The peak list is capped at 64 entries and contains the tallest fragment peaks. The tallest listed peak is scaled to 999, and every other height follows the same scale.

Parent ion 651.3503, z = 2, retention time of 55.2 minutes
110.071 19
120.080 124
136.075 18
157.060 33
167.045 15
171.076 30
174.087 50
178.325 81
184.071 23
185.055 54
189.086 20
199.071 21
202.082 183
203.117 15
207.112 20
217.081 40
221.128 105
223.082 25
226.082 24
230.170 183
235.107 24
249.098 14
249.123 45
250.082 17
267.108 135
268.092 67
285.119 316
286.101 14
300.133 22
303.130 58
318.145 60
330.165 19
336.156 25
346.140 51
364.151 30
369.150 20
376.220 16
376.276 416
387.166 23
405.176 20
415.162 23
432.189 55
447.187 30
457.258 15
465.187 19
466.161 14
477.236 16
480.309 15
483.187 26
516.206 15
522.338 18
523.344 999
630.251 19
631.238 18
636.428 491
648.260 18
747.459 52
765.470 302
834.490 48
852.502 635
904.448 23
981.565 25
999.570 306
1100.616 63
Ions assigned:
376.276  y1 +K[TMT6plex]
523.344  y2 +F
636.428  y3 +I
765.470  y4 +E
852.502  y5 +S
999.570  y6 +F
1100.616  y7 +T
202.082  b2 +NS
303.130  b3 +T
747.459  y4-H2O
834.490  y5-H2O
981.565  y6-H2O
184.071  b2-H2O
185.055  b2-NH3
285.119  b3-H2O
286.101  b3-NH3
432.189  b4-H2O
648.260  b6-H2O
174.087  a2
171.076  internal ST-H2O
189.086  internal ST
199.071  internal SE-H2O
207.112  internal FS-CO
217.081  internal SE
221.128  internal TF-CO
235.107  internal FS
249.123  internal TF
318.145  internal STF-H2O
330.165  internal SEI
336.156  internal STF
346.140  internal FSE-H2O
364.151  internal FSE
477.236  internal FSEI
120.080  imm. F
230.170  intact tag
Proposed peptide: NSTFSEIFK[TMT6plex]
Confidence: very high
Formula: C57[13C]4H93N12[15N]O18; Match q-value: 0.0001; Protein match: Transketolase (TKT, P29401); Precursor neutral mass: 1300.686 Da; Stretches of unproven order: N1-S2

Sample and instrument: Sample from Homo sapiens. The study tests whether reduced nicotinamide mononucleotide (NMNH) raises NAD+ and NADH more strongly than NMN and how it affects glycolysis, the TCA cycle and cell growth. Proteomics of human cultured cells treated with NMNH or control used TMT sixplex labelling, so each run holds a mix of conditions, apparently split into HPLC fractions. Experimental condition: material: cultured cells. Cleaved with trypsin. MS instrument: Orbitrap Fusion Lumos | fragmentation: HCD.